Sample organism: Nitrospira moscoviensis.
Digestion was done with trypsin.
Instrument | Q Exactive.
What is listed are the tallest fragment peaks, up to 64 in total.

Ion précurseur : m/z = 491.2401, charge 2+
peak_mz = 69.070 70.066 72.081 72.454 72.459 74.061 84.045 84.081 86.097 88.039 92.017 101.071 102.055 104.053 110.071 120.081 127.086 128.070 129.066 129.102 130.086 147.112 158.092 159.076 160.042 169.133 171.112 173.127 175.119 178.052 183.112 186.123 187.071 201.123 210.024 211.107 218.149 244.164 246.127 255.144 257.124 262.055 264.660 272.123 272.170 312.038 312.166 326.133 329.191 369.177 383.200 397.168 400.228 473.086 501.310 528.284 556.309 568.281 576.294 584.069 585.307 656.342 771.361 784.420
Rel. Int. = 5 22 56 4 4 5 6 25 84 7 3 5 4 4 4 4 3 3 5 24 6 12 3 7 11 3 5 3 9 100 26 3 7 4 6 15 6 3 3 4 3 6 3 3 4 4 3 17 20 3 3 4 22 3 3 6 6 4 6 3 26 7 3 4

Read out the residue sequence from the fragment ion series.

Precursor m/z = 491.2401, charge = 2+, neutral mass = 980.466 Da.

From the C-terminus, the y series, with water plus one proton (19.018) as its origin:
y1 175.119: +156.101 = R
y2 272.170: +97.051 = P
y3 329.191: +57.021 = G
y4 400.228: +71.037 = A
y5 528.284: +128.056 = Q
y6 585.307: +57.023 = G
y7 656.342: +71.035 = A
y8 771.361: +115.019 = D
From the end of the y ladder to the whole peptide (MH+): 210.11 = a stretch that the mass alone does not identify

Series: b; read from: N-terminus; start: a proton (1.007):
b? 211.107: +210.100 = a stretch that the mass alone does not identify
b? 326.133: +115.026 = D
b? 397.168: +71.035 = A

That gives (210.100 Da)DAGQAGPR; these steps do not settle the rest.

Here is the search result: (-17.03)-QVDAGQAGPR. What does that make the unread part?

210.100 Da is (-17.03)-QV, whose residues add up to 210.100.
The whole peptide comes to 980.468 Da, against 980.466 measured.

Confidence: 0.99
Fragment assignments: 70.066: imm(P), 72.081: imm(V), 84.045: a1, 88.039: imm(D), 101.071: imm(Q), 158.092: y1-NH3, 175.119: y1, 183.112: a2, 211.107: b2, 255.144: y2-NH3, 257.124: int. AGQ, 272.170: y2, 312.166: y3-NH3, 326.133: b3, 329.191: y3, 369.177: a4, 383.200: y4-NH3, 397.168: b4, 400.228: y4, 528.284: y5, 568.281: y6-NH3, 585.307: y6, 656.342: y7, 771.361: y8